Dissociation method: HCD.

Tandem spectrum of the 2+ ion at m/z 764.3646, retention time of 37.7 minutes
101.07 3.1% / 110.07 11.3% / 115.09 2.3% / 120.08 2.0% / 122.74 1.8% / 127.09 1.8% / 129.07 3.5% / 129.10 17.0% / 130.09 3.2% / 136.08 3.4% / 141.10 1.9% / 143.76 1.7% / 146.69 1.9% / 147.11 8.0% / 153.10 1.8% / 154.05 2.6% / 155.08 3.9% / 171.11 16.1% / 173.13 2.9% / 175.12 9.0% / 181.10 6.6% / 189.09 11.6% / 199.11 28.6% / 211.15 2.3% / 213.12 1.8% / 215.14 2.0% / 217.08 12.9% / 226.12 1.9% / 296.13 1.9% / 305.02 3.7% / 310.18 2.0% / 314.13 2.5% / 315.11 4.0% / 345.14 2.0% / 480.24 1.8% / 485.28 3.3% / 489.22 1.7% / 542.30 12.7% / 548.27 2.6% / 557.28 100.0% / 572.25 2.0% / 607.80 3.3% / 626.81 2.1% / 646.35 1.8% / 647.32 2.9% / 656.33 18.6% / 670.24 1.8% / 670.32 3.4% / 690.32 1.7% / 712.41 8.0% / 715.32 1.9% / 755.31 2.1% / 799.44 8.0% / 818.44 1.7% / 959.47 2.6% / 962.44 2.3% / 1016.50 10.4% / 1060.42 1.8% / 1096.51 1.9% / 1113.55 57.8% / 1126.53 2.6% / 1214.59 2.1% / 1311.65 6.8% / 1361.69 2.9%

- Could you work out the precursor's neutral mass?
  Taking the proton mass 1.00728 off the m/z and then multiplying by 2 gives 1526.715 Da.

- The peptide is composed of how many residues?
  Residues: 16.

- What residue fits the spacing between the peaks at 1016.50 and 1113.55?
  The separation is 97.05, consistent with proline (P) at residue mass 97.05.

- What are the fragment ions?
  y1 +R = 175.12 | y5 = 485.28 | y6 +G = 542.30 | y8 +GL = 712.41 | y9 +S = 799.44 | y10 +C(+57.02) = 959.47 | y10(2+) = 480.24 | y11 +G = 1016.50 | y12 +P = 1113.55 | y12(2+) = 557.28 | y13 +T = 1214.59 | y13(2+) = 607.80 | y14 +P = 1311.65 | y14(2+) = 656.33 | b2 +SE = 217.08 | b3 +P = 314.13 | y12-NH3 = 1096.51 | y12-H2O(2+) = 548.27 | y14-H2O(2+) = 647.32 | b3-H2O = 296.13 | a2 = 189.09 | PG-CO internal = 127.09 | PG internal = 155.08 | GL internal = 171.11 | PT-H2O internal = 181.10 | PT internal = 199.11 | PGC(+57.02) internal = 315.11 | PGC(+57.02)SGL internal = 572.25

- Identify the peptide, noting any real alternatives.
  SEPTPGC(+57.02)SGLGPGGVR
Probability correct: 99%

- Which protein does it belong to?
  tRNA-splicing endonuclease subunit Sen15 (TSEN15, Q8WW01), residues 7 to 22.

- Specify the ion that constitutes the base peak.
  The ion y12(2+) accounts for m/z 557.28: the last 12 residues (PGCSGLGPGGVR), charge 2+.